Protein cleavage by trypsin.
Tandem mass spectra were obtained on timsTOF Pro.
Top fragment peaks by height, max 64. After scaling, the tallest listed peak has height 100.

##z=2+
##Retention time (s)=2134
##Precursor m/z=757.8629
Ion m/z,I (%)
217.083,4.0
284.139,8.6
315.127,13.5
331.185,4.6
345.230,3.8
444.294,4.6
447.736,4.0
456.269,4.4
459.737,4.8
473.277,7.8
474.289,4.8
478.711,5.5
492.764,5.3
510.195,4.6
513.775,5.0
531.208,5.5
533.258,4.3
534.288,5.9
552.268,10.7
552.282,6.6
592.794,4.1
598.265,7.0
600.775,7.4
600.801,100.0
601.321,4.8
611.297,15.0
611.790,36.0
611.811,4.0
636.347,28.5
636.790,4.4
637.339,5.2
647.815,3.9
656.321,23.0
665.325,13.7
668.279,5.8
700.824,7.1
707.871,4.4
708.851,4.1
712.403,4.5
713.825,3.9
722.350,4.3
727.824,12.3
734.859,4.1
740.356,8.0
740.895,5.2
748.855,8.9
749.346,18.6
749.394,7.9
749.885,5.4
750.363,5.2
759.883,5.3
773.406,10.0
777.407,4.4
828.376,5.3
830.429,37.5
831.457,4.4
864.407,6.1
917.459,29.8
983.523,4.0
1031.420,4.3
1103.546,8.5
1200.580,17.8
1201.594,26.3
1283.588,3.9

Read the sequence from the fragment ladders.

The precursor sits at m/z 757.8629 with charge 2+, so the neutral mass is 1513.711 Da.

The y ladder begins at 19.018 (water plus a proton) and is read from the C-terminus:
y? 345.230: +326.212 = an unread stretch
y? 473.277: +128.047 = Q
y? 636.347: +163.070 = Y
y? 773.406: +137.059 = H
y? 830.429: +57.023 = G
y? 917.459: +87.030 = S
y? 1103.546: +186.087 = W
y? 1200.580: +97.034 = P
Last y ion to whole peptide (MH+): 314.14 = tentatively Q + W, order unknown

The b ladder begins at 1.007 (a proton) and is read from the N-terminus:
b? 315.127: +314.120 = tentatively Q + W, order unknown
b? 598.265: +283.138 = tentatively P + W, order unknown
b? 1283.588: +685.323 = an unread stretch
The last b ion falls 213.12 short of MH+ minus water, which corresponds to tentatively G + R, or N + V, order unknown

The complement of y 345.230 lies 113.09 from b 1283.588: L/I

That gives [314.120]PWSGHYQL[213.12]; these steps do not settle the rest. I and L are not distinguished.

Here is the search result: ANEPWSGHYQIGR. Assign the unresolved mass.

314.120: ANE, 314.123 by calculation
213.12: GR, 213.123 by calculation
The whole peptide comes to 1513.706 Da, against 1513.711 measured.

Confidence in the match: almost certain, 99%
Ion assignments: 284.139 -> internal-PW, 315.127 -> b3, 345.230 -> y3, 473.277 -> y4, 552.268 -> y9^2, 598.265 -> b5, 600.801 -> y10^2, 636.347 -> y5, 656.321 -> y11-18^2, 665.325 -> y11^2, 668.279 -> b6-17, 713.825 -> y12-17^2, 722.350 -> y12^2, 748.855 -> precursor-18^2, 749.346 -> precursor-17^2, 773.406 -> y6, 830.429 -> y7, 917.459 -> y8, 1103.546 -> y9, 1200.580 -> y10, 1283.588 -> b11